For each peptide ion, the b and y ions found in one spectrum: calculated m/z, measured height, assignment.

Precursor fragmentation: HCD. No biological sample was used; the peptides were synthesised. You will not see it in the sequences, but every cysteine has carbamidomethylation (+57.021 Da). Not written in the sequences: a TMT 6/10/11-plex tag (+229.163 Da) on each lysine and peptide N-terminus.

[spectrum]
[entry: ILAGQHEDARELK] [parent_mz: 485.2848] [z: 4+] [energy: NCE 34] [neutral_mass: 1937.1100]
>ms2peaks
343.254 / 0.11 b1+
376.276 / 0.12 y1+
409.561 / 0.37 y8+++
423.274 / 1.00 y5++
425.261 / 0.09 b6++
440.912 / 0.02 b10+++
456.338 / 0.17 b2+
471.255 / 0.03 y10+++
483.926 / 0.01 b11+++
489.360 / 0.05 y2+
489.782 / 0.05 b7++
494.934 / 0.02 y11+++
527.375 / 0.12 b3+
532.628 / 0.02 y12+++
545.309 / 0.36 y7++
547.296 / 0.19 b8++
584.397 / 0.12 b4+
613.838 / 0.27 y8++
618.402 / 0.03 y3+
677.867 / 0.01 y9++
706.378 / 0.03 y10++
712.456 / 0.13 b5+
741.897 / 0.02 y11++
798.439 / 0.02 y12++

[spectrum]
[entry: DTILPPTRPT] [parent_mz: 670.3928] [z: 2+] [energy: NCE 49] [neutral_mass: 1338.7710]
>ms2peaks
120.066 / 0.03 y1+
217.118 / 0.34 y2+
345.197 / 0.86 b1+
373.219 / 0.04 y3+
446.245 / 1.00 b2+
474.267 / 0.02 y4+
559.329 / 0.64 b3+
571.320 / 0.03 y5+
668.373 / 0.12 y6+
672.413 / 0.26 b4+
781.457 / 0.02 y7+
894.541 / 0.03 y8+
995.588 / 0.04 y9+

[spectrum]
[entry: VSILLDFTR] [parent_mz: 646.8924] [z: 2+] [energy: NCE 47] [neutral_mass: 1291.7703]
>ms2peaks
175.119 / 0.92 y1+
276.167 / 0.14 y2+
329.239 / 0.40 b1+
416.271 / 0.69 b2+
423.235 / 1.00 y3+
529.355 / 0.68 b3+
538.262 / 0.08 y4+
642.439 / 0.53 b4+
651.346 / 0.06 y5+
755.523 / 0.09 b5+
764.430 / 0.07 y6+
870.550 / 0.36 b6+
877.514 / 0.04 y7+
964.546 / 0.12 y8+

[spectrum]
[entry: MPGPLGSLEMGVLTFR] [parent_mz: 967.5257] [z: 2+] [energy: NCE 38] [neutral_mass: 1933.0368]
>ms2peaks
175.119 / 0.23 y1+
322.187 / 0.04 y2+
361.211 / 1.00 b1+
423.235 / 0.07 y3+
458.263 / 0.05 b2+
515.285 / 0.11 b3+
536.319 / 0.06 y4+
692.409 / 0.08 y6+
710.387 / 0.03 y13++
725.422 / 0.05 b5+
782.443 / 0.04 b6+
787.424 / 0.08 y15++
823.449 / 0.22 y7+
869.475 / 0.05 b7+
952.492 / 0.10 y8+
982.559 / 0.04 b8+
1065.576 / 0.08 y9+
1111.602 / 0.04 b9+
1152.608 / 0.09 y10+
1209.630 / 0.19 y11+
1299.664 / 0.02 b11+
1322.714 / 0.05 y12+
1419.766 / 0.07 y13+
1476.788 / 0.06 y14+
1573.841 / 0.39 y15+

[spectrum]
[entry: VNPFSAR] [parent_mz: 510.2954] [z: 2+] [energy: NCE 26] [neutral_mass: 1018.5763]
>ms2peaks
175.119 / 1.00 y1+
246.156 / 0.10 y2+
329.239 / 0.68 b1+
443.282 / 0.83 b2+
577.309 / 0.44 y5+
687.403 / 0.53 b4+
691.352 / 0.74 y6+
774.435 / 0.48 b5+
845.472 / 0.61 b6+

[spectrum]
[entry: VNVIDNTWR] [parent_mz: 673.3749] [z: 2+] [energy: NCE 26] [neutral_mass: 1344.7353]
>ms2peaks
175.119 / 0.28 y1+
329.239 / 0.29 b1+
361.198 / 0.05 y2+
443.282 / 0.11 b2+
462.246 / 0.03 y3+
542.350 / 0.15 b3+
576.289 / 1.00 y4+
655.434 / 0.16 b4+
691.316 / 0.07 y5+
770.461 / 0.92 b5+
804.400 / 0.11 y6+
884.504 / 0.11 b6+
903.468 / 0.08 y7+
985.552 / 0.26 b7+
1017.511 / 0.39 y8+
1171.631 / 0.13 b8+

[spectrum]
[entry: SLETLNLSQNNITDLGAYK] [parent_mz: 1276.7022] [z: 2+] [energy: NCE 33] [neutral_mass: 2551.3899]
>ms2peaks
317.202 / 0.22 b1+
376.276 / 0.75 y1+
430.286 / 0.19 b2+
539.339 / 0.44 y2+
559.329 / 0.57 b3+
610.376 / 0.24 y3+
660.377 / 0.53 b4+
667.398 / 0.73 y4+
773.461 / 0.44 b5+
780.482 / 1.00 y5+
887.504 / 0.71 b6+
895.509 / 0.25 y6+
996.556 / 0.53 y7+
997.541 / 0.16 y16++
1000.588 / 0.68 b7+
1087.620 / 0.25 b8+
1109.640 / 0.15 y8+
1215.678 / 0.14 b9+
1223.683 / 0.17 y9+
1329.721 / 0.08 b10+
1337.726 / 0.14 y10+
1443.764 / 0.07 b11+
1552.817 / 0.15 y12+
1556.848 / 0.09 b12+
1772.923 / 0.06 b14+
1779.944 / 0.07 y14+

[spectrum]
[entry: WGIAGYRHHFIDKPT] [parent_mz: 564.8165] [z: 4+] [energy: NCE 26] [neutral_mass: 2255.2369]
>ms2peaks
217.118 / 0.50 y2+
436.570 / 0.30 b9+++
473.271 / 0.20 b2+
485.593 / 0.60 b10+++
523.288 / 0.30 b11+++
543.811 / 0.10 y7++
561.630 / 0.50 b12+++
574.376 / 0.20 y3+
585.822 / 0.30 b8++
654.352 / 0.70 b9++
680.716 / 1.00 b13+++
689.403 / 0.40 y4+
727.886 / 0.10 b10++
802.487 / 0.30 y5+

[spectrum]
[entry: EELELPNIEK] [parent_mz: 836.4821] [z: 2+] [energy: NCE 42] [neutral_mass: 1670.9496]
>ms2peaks
359.213 / 0.58 b1+
376.276 / 0.62 y1+
488.255 / 0.83 b2+
505.318 / 0.26 y2+
601.339 / 0.42 b3+
618.402 / 0.11 y3+
730.382 / 1.00 b4+
732.445 / 0.06 y4+
829.498 / 0.46 y5+
843.466 / 0.29 b5+
940.519 / 0.01 b6+
942.582 / 0.07 y6+
1054.562 / 0.05 b7+
1071.625 / 0.02 y7+
1184.709 / 0.01 y8+

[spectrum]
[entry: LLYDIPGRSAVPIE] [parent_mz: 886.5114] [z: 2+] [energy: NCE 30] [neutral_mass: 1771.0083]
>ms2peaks
261.145 / 0.04 y2+
343.254 / 0.64 b1+
358.197 / 0.53 y3+
456.338 / 0.43 b2+
457.266 / 0.03 y4+
579.348 / 0.08 b8++
619.402 / 0.11 b3+
658.382 / 0.12 b10++
707.916 / 0.42 b11++
734.429 / 1.00 b4+
756.443 / 0.13 b12++
771.436 / 0.04 y7+
812.985 / 0.19 b13++
828.457 / 0.06 y8+
847.513 / 0.32 b5+
925.510 / 0.38 y9+
1038.594 / 0.59 y10+
1153.621 / 0.06 y11+
1316.684 / 0.21 y12+
1414.826 / 0.23 b11+
1429.769 / 0.19 y13+

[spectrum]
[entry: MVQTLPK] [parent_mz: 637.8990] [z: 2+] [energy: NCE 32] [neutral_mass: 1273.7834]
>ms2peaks
361.211 / 0.44 b1+
376.276 / 0.53 y1+
460.279 / 0.22 b2+
473.328 / 1.00 y2+
586.413 / 0.14 y3+
588.338 / 0.15 b3+
687.460 / 0.27 y4+
689.385 / 0.25 b4+
802.469 / 0.41 b5+
815.519 / 0.15 y5+
914.587 / 0.27 y6+

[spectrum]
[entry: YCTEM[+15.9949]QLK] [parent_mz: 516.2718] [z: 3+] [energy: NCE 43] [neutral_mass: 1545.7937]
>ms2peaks
376.276 / 1.00 y1+
489.360 / 0.57 y2+
553.264 / 0.44 b2+
617.418 / 0.21 y3+
654.312 / 0.10 b3+
764.454 / 0.03 y4+
783.354 / 0.15 b4+

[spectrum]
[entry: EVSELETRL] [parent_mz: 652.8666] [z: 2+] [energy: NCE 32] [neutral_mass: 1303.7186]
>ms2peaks
359.213 / 0.36 b1+
389.251 / 1.00 y3+
458.281 / 0.18 b2+
545.313 / 0.11 b3+
587.319 / 0.50 b8++
631.377 / 0.25 y5+
674.356 / 0.43 b4+
760.420 / 0.04 y6+
787.440 / 0.29 b5+
847.452 / 0.21 y7+
916.482 / 0.71 b6+
946.520 / 0.21 y8+
1017.530 / 0.07 b7+

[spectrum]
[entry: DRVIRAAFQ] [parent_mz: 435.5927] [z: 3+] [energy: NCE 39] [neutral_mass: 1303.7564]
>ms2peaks
147.076 / 1.00 y1+
251.153 / 0.67 b2++
294.145 / 0.17 y2+
300.687 / 0.10 b3++
345.197 / 0.46 b1+
357.229 / 0.19 b4++
435.280 / 0.14 b5++
470.798 / 0.11 b6++
480.791 / 0.22 y8++
501.298 / 0.03 b2+
506.317 / 0.16 b7++
579.851 / 0.08 b8++
592.320 / 0.03 y5+
705.404 / 0.06 y6+
713.451 / 0.03 b4+
804.473 / 0.08 y7+